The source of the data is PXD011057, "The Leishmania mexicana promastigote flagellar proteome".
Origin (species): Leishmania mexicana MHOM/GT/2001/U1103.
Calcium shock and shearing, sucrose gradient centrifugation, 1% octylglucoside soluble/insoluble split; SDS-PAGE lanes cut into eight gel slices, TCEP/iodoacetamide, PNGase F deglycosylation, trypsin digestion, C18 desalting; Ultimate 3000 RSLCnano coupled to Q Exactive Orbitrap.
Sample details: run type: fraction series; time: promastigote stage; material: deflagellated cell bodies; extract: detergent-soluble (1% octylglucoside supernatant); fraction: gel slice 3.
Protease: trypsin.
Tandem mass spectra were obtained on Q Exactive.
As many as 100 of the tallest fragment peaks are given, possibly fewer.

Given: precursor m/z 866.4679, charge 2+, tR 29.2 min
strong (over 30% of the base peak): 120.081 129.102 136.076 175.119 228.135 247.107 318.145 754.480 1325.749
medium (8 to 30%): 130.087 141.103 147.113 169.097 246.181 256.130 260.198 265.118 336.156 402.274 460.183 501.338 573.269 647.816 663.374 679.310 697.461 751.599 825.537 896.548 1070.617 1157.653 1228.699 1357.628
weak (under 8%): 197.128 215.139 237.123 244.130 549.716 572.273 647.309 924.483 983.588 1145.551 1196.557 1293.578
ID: YTAAPASSSAAGPVVGVVK - 99%
Elemental formula: C77H126N20O25
Calculated monoisotopic mass: 1730.9203 Da
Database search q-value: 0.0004
Precursor neutral mass: 1730.921 Da
Residues the ladder does not order: Y1-T2, P13-V14, G16-V17
Fragment ions: y1 147.113, y2 246.181, y4 402.274, y5 501.338, y7 697.461, y8 754.480, y10 896.548, y11 983.588, y12 1070.617, y13 1157.653, y14 1228.699, y15 1325.749, y15++ 663.374, b2 265.118, b3 336.156, y1-H2O 129.102, y1-NH3 130.087, b2-H2O 247.107, b3-H2O 318.145, a2 237.123, int. AP-CO 141.103, int. AP 169.097, int. PV 197.128, int. TAA 244.130, int. PAS 256.130, imm. Y 136.076